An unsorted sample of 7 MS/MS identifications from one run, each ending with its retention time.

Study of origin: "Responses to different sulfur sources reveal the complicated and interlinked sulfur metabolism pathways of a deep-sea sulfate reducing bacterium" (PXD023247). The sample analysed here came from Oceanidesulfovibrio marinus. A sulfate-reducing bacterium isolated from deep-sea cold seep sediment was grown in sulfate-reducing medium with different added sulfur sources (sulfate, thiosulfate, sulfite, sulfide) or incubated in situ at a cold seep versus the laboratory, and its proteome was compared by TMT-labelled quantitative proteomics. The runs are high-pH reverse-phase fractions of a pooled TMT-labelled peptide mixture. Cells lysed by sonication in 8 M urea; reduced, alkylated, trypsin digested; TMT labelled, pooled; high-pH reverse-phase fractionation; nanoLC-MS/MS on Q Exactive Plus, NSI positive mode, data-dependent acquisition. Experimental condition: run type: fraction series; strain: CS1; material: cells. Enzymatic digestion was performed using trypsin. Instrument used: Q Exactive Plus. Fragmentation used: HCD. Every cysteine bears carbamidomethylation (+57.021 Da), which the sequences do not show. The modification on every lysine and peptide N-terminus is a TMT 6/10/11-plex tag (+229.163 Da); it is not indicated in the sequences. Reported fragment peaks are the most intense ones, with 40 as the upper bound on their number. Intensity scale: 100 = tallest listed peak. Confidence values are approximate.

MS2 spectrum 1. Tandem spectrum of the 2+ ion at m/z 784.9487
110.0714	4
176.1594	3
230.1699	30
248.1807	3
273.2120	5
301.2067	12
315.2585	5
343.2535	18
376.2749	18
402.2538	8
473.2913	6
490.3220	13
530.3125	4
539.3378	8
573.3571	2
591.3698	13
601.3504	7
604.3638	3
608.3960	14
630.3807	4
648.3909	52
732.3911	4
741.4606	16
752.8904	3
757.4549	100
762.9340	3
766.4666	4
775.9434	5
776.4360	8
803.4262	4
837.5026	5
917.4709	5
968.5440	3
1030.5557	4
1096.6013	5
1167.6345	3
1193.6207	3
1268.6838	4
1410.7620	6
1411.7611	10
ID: ATAGAMANLYK - 0.99
Peak labels: intact tag (230.1699); a1 (273.2120); b1 (301.2067); y1 (376.2749); b2 (402.2538); b3 (473.2913); b4 (530.3125); y2 (539.3378); a5 (573.3571); b5 (601.3504); b6 (732.3911); y4 (766.4666); prec-H2O++ (775.9434); prec-NH3++ (776.4360); b7 (803.4262); y5 (837.5026); b8 (917.4709); y6 (968.5440); b9 (1030.5557); y8 (1096.6013); y9 (1167.6345); b10 (1193.6207); y10 (1268.6838)
Elution time: 33.6 minutes

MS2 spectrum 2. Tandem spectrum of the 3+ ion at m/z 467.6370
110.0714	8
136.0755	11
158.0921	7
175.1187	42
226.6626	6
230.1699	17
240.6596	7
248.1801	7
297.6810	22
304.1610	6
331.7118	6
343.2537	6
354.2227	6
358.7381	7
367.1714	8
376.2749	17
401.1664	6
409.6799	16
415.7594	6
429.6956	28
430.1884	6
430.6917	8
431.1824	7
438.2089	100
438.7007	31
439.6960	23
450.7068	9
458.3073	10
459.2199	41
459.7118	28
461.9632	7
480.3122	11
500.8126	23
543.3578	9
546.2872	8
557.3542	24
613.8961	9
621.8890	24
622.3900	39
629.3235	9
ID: KENIGIIR - 0.99
Peak labels: y1-NH3 (158.0921); y1 (175.1187); intact tag (230.1699); b2++ (358.7381); b3++ (415.7594); y4 (458.3073); prec-NH3+++ (461.9632); b5++ (500.8126); b6++ (557.3542); b7++ (613.8961)
Elution time: 25.2 minutes

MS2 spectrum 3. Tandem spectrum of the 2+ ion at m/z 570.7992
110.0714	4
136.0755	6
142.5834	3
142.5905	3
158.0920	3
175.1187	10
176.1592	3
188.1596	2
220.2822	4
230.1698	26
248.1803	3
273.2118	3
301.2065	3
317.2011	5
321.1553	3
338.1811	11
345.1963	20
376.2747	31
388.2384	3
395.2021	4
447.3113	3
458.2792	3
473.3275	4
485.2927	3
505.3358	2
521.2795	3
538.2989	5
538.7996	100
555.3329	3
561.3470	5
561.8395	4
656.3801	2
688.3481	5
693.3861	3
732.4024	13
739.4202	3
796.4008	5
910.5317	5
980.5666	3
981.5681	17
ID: DPLTM(ox)YR - 0.99
Peak labels: Y immonium (136.0755); y1-NH3 (158.0920); y1 (175.1187); intact tag (230.1698); a1 (317.2011); y2-NH3 (321.1553); y2 (338.1811); b1 (345.1963); prec-CH4SO++ (538.7996); b3 (555.3329); b4 (656.3801); y6-CH4SO (732.4024); b5-CH4SO (739.4202); y6 (796.4008)
Elution time: 23.9 minutes

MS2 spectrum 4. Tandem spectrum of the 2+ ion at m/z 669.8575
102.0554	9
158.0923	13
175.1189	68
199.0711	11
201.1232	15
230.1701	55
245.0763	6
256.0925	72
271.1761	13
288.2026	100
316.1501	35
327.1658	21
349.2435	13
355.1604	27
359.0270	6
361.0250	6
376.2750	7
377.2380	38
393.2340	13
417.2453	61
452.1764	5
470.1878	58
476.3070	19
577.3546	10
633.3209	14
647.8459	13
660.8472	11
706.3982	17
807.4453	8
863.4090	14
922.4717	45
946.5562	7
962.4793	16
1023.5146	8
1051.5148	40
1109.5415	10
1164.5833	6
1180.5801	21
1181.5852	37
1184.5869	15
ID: FVTETDELR - 0.99
Peak labels: E immonium (102.0554); y1-NH3 (158.0923); y1 (175.1189); internal VT (201.1232); intact tag (230.1701); internal DE (245.0763); y2-NH3 (271.1761); y2 (288.2026); a1 (349.2435); b1 (377.2380); y3 (417.2453); b2 (476.3070); b3 (577.3546); y5 (633.3209); prec-H2O++ (660.8472); b4 (706.3982); b5 (807.4453); y7 (863.4090); b6 (922.4717); y8 (962.4793); a7 (1023.5146); b7 (1051.5148)
Elution time: 30.9 minutes

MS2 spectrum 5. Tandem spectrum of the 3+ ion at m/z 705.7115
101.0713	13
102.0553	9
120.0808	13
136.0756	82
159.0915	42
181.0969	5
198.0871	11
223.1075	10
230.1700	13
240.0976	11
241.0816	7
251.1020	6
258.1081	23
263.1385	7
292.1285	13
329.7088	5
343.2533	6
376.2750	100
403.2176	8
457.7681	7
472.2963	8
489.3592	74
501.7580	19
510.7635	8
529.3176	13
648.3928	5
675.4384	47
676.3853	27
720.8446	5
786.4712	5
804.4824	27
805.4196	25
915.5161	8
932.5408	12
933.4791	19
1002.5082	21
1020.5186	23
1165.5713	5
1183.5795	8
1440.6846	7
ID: IEGFEQSYQEWLK - 0.99
Peak labels: Q immonium (101.0713); E immonium (102.0553); F immonium (120.0808); Y immonium (136.0756); W immonium (159.0915); internal SY-CO (223.1075); intact tag (230.1700); internal EQ-H2O (240.0976); internal SY (251.1020); internal EQ (258.1081); internal YQ (292.1285); y3-NH3++ (329.7088); b1 (343.2533); y1 (376.2750); y5-H2O++ (457.7681); b2 (472.2963); y2 (489.3592); b3 (529.3176); a4 (648.3928); y3 (675.4384); b4 (676.3853); y4-H2O (786.4712); y4 (804.4824); y5-NH3 (915.5161); y5 (932.5408); b6 (933.4791); b7-H2O (1002.5082); b7 (1020.5186); b8-H2O (1165.5713); b8 (1183.5795); b10 (1440.6846)
Elution time: 51.4 minutes

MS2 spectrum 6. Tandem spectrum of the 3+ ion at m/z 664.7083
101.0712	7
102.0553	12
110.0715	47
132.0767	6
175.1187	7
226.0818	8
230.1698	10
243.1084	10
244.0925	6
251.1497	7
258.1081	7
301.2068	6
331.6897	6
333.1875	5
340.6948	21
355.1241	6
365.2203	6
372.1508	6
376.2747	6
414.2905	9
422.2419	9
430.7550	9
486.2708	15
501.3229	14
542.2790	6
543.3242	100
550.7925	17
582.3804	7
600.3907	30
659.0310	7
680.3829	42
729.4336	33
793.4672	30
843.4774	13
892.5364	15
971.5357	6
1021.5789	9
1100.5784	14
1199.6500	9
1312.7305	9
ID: ALSVENQEVIHPLTGR - 0.99
Peak labels: Q immonium (101.0712); E immonium (102.0553); H immonium (110.0715); y1 (175.1187); internal EN-H2O (226.0818); intact tag (230.1698); internal NQ (243.1084); internal EN (244.0925); internal IH (251.1497); internal QE (258.1081); b1 (301.2068); y6-H2O++ (331.6897); y3 (333.1875); y6++ (340.6948); internal ENQ (372.1508); b2 (414.2905); b3 (501.3229); y5 (543.3242); b4-H2O (582.3804); b4 (600.3907); prec-NH3+++ (659.0310); y6 (680.3829); b5 (729.4336); y7 (793.4672); b6 (843.4774); y8 (892.5364); b7 (971.5357); y9 (1021.5789); b8 (1100.5784); b9 (1199.6500); b10 (1312.7305)
Elution time: 33.8 minutes

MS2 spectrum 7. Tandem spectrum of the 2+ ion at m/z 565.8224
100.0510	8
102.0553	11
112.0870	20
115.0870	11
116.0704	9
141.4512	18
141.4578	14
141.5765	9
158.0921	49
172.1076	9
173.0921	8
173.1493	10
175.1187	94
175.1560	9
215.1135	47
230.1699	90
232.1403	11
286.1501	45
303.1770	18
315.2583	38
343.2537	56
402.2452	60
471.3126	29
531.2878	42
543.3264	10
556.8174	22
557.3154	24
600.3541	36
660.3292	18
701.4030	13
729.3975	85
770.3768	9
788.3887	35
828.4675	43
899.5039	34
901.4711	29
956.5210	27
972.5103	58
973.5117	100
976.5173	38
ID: LQEEVAGR - 0.99
Peak labels: E immonium (102.0553); R-NH3 immonium (112.0870); y1-NH3 (158.0921); y1 (175.1187); y2-NH3 (215.1135); intact tag (230.1699); y2 (232.1403); y3-NH3 (286.1501); y3 (303.1770); a1 (315.2583); b1 (343.2537); y4 (402.2452); b2 (471.3126); y5 (531.2878); prec-H2O++ (556.8174); prec-H2O++ isotope (557.3154); b3 (600.3541); y6 (660.3292); a4 (701.4030); b4 (729.3975); y7-H2O (770.3768); y7 (788.3887); b5 (828.4675); b6 (899.5039); b7 (956.5210)
Elution time: 18.2 minutes